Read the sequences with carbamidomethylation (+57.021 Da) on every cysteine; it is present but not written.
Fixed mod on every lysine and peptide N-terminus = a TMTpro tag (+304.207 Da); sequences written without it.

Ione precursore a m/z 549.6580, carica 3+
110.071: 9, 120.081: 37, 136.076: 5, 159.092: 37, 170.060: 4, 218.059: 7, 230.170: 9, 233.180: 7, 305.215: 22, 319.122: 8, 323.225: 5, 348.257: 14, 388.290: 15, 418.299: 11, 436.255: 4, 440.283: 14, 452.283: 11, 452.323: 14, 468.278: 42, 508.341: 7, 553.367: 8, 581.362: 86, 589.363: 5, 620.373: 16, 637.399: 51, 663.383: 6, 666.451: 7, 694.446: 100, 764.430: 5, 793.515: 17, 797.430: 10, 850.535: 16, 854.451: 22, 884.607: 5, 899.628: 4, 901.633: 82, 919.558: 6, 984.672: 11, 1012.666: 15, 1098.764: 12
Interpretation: YILVGCWK
Reliability: very high
Alternatives: none found
Calculated mass: 1645.9511 Da
Error: +0.6 ppm
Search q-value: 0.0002
Measured neutral mass: 1645.952 Da
Order not shown by the fragments: W7-K8
Peak assignments: 136.08 -> immonium Y, 159.09 -> immonium W, 218.06 -> int. GC, 305.22 -> whole tag, 440.28 -> a1, 468.28 -> b1, 553.37 -> a2, 581.36 -> b2, 620.37 -> y2-NH3, 637.40 -> y2, 666.45 -> a3, 694.45 -> b3, 793.52 -> b4, 797.43 -> y3, 850.54 -> b5, 854.45 -> y4

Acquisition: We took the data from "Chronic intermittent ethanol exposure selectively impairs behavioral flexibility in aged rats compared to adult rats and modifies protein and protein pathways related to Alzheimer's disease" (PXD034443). Sample organism: Rattus norvegicus. Experimental condition: material: hippocampus; time: aged (70 weeks old at start); tmt mix: ethanol gavage and water gavage rats; fraction: 1. The protein sample was treated with trypsin for digestion. Tandem mass spectra were obtained on Q Exactive HF.